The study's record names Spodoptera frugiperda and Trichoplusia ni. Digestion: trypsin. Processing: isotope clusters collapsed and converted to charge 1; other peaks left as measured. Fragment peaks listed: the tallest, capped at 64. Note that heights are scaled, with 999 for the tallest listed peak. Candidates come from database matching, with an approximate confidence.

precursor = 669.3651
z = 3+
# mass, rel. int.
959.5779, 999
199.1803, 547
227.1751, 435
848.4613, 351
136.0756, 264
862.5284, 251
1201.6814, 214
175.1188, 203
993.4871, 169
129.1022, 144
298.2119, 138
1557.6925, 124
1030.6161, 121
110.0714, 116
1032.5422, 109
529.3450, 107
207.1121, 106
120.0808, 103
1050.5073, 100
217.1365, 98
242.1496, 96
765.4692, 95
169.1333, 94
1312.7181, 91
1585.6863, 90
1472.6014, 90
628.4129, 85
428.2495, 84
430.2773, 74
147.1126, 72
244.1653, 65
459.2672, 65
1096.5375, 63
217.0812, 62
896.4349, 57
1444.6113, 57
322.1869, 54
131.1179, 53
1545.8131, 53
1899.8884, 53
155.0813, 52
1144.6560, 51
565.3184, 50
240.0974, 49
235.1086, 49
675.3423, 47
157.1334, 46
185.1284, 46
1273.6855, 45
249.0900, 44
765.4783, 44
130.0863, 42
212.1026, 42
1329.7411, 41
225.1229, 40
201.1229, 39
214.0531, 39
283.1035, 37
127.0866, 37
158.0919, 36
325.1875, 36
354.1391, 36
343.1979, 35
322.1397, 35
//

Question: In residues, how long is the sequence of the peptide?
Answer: Residues: 19.

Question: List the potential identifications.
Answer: ILAYSEQGNAPPHVVAALR
Confidence: 0.99

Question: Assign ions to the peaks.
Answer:
ion	m/z
imm H	110.0714
imm Y	136.0756
internal LA-CO	157.1334
y1-NH3	158.0919
y1	175.1188
internal LA	185.1284
a2	199.1803
internal AY-CO	207.1121
internal SE	217.0812
b2	227.1751
internal AY	235.1086
internal VAA	242.1496
b3	298.2119
internal AYS	322.1397
y4	430.2773
y5	529.3450
y6	628.4129
y7	765.4692
y8	862.5284
y9	959.5779
y10	1030.6161
y11	1144.6560
y12	1201.6814
y13-NH3	1312.7181
y13	1329.7411
y15	1545.8131

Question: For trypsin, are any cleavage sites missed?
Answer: Count: 0.

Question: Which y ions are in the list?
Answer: y1, y4, y5, y6, y7, y8, y9, y10, y11, y12, y13 and y15.

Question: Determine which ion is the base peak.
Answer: mz=959.5779; ion=y9; description=the last 9 residues (PPHVVAALR), charge 1+